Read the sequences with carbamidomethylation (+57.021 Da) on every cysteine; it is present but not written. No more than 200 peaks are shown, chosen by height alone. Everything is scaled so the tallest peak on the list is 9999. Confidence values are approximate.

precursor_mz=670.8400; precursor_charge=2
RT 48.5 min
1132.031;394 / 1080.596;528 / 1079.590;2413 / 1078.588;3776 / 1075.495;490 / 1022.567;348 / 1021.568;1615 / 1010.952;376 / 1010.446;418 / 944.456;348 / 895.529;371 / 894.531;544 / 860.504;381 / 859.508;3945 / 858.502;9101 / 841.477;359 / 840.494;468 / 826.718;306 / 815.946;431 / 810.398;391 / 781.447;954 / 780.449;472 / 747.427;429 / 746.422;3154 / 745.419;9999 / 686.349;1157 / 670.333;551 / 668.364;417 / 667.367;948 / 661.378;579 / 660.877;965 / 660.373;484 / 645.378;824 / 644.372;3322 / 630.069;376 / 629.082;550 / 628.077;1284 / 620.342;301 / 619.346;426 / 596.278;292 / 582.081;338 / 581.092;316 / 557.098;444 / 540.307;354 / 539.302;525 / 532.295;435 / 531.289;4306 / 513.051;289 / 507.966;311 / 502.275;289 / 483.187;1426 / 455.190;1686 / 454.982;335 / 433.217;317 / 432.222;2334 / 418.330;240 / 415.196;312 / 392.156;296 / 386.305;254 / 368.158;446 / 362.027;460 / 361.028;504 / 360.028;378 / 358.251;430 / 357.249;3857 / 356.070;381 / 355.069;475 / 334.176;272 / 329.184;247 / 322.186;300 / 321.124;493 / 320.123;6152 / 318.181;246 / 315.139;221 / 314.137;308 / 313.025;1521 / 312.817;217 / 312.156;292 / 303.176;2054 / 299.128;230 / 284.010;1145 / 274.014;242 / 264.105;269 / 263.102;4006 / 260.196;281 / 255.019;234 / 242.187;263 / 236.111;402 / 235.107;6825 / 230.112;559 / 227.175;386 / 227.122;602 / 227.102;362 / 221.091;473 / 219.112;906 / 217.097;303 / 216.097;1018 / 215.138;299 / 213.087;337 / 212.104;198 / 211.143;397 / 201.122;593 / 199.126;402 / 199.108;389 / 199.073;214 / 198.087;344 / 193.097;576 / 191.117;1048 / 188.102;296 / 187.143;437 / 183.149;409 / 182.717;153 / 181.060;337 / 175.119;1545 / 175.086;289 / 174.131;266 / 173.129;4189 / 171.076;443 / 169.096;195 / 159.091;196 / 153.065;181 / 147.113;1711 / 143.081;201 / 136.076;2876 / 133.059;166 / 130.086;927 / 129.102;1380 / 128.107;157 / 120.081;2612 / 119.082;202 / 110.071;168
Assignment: DFGYLTLVEQR
Confidence in the match: 90%
Intensity explained: 62%
Cleavages seen: 9 of 10
Source protein: Signal transducer and activator of transcription 2 (STAT2, P52630)
Organism: Homo sapiens
Observed mass: 1339.665 Da
Labelled peaks:
imm(F) 120.08
imm(Y) 136.08
y1 175.12
internal LT-CO 187.14
internal GY-CO 193.10
internal LT 215.14
internal GY 221.09
a2 235.11
a2 13C 236.11
b2 263.10
b2 13C 264.11
y2 303.18
b3 320.12
b3 13C 321.12
internal GYL 334.18
internal FGY 368.16
y3-NH3 415.20
y3 432.22
a4 455.19
b4 483.19
y4 531.29
y4 13C 532.30
b5 596.28
y5 644.37
y5 13C 645.38
y6 745.42
y6 13C 746.42
y6 13C2 747.43
b7 810.40
y7-H2O 840.49
y7-NH3 841.48
y7 858.50
y7 13C 859.51
y7 13C2 860.50
y8 1021.57
y8 13C 1022.57
y9 1078.59
y9 13C 1079.59
y9 13C2 1080.60

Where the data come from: organism=Homo sapiens. Precursor fragmentation: HCD.